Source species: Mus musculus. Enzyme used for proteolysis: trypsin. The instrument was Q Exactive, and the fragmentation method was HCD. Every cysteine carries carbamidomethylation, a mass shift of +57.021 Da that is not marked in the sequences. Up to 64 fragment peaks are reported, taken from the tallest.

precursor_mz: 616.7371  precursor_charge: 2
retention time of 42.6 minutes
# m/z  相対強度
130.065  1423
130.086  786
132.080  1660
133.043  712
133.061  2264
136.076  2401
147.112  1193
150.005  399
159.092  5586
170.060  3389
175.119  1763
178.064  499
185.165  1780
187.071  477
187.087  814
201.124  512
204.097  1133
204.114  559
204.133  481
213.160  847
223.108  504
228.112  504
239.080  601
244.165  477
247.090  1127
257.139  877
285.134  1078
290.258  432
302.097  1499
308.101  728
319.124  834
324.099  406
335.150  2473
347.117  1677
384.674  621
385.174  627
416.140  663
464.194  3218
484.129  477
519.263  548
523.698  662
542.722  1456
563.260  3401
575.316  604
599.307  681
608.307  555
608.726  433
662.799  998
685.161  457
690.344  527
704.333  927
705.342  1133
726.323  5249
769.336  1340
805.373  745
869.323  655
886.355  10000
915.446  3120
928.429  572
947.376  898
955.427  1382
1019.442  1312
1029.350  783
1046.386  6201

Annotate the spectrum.
175.119 -> y1 +R; 335.150 -> y2 +C; 464.194 -> y3 +E; 563.260 -> y4 +V; 726.323 -> y5 +Y; 886.355 -> y6 +C; 1046.386 -> y7 +C; 523.698 -> y7(2+); 347.117 -> b2 +WC; 869.323 -> y6-NH3; 1029.350 -> y7-NH3; 319.124 -> a2; 324.099 -> int CY; 484.129 -> int CCY; 133.043 -> imm C(cam); 136.076 -> imm Y; 159.092 -> imm W

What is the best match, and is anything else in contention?
WCCYVECR
Estimated probability: 0.99

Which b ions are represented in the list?
b2.

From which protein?
Protein Wnt-9a (Wnt9a, Q8R5M2), residues 345 to 352.

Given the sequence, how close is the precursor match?
Computed m/z 616.7359, giving +1.9 ppm error.

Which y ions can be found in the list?
y1, y2, y3, y4, y5, y6 and y7.